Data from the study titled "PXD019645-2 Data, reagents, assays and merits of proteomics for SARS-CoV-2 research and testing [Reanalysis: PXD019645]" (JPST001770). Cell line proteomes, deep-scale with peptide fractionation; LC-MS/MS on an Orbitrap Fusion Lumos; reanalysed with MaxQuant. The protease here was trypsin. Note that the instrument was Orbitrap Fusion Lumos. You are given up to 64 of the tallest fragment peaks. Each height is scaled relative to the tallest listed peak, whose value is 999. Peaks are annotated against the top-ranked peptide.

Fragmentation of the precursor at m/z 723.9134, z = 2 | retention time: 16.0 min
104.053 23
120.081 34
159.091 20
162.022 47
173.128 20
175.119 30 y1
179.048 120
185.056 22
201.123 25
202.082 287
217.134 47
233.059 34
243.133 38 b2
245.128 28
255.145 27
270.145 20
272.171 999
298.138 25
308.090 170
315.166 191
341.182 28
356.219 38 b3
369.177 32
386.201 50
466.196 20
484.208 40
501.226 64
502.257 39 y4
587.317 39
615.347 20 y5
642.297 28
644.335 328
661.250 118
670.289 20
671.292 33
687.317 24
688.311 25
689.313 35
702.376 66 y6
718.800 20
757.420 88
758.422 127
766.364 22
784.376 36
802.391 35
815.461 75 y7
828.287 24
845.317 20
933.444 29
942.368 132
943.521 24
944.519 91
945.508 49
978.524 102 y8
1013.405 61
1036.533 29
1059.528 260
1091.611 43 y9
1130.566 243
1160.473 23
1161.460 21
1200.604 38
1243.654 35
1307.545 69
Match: ELLLYLSLPETR (prob. 90%)
Monoisotopic mass: 1445.8130 Da
Error: -0.5 ppm
Matched intensity: 9%
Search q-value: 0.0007
Neutral mass: 1445.812 Da
Residues the ladder does not order: E1-L2, P9-T11
Probably co-isolated: SNLADWLGSLDPR (2+), giving b2 202.082, y2 272.171, b3 315.166, b4 386.201, b5 501.226, y5 587.317, y6 644.335, y7 757.420